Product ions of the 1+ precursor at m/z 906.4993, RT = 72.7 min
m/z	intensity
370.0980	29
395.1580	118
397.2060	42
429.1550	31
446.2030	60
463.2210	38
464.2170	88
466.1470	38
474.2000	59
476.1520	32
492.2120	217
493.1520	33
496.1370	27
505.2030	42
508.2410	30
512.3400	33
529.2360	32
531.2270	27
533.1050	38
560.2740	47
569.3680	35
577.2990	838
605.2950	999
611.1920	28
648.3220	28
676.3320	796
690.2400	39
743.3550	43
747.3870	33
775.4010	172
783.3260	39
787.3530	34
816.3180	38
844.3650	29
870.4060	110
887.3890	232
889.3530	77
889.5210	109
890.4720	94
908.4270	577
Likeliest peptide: [Gln->pyro-Glu]-QPEGPLAVL, 0.99
Chemical formula: C42H67N9O13 | Precursor mass error: +6.8 ppm | Matched intensity: 62% | Cleavages seen: 6 of 8 | Protein match: Folylpolyglutamate synthase, mitochondrial (FPGS, Q05932) | Location: 258-266 | Species: Homo sapiens | Neutral mass: 905.492 Da | Order not shown by the fragments: Q1-E3
Fragment matches:
370.0980	29	?
395.1580	118	b4
397.2060	42	int(EGPL)
429.1550	31	?
446.2030	60	?
463.2210	38	?
464.2170	88	a5
466.1470	38	?
474.2000	59	b5-H2O
476.1520	32	?
492.2120	217	b5
493.1520	33	?
496.1370	27	?
505.2030	42	?
508.2410	30	?
512.3400	33	?
529.2360	32	?
531.2270	27	?
533.1050	38	?
560.2740	47	?
569.3680	35	y6
577.2990	838	a6
605.2950	999	b6
611.1920	28	?
648.3220	28	?
676.3320	796	b7
690.2400	39	?
743.3550	43	?
747.3870	33	?
775.4010	172	b8
783.3260	39	?
787.3530	34	?
816.3180	38	?
844.3650	29	?
870.4060	110	?
887.3890	232	?
889.3530	77	?
889.5210	109	?
890.4720	94	?
908.4270	577	?

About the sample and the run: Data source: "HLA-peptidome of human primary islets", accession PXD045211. Species sampled: Homo sapiens. Protease treatment was omitted before the peptides were measured. Spectra were acquired on timsTOF SCP.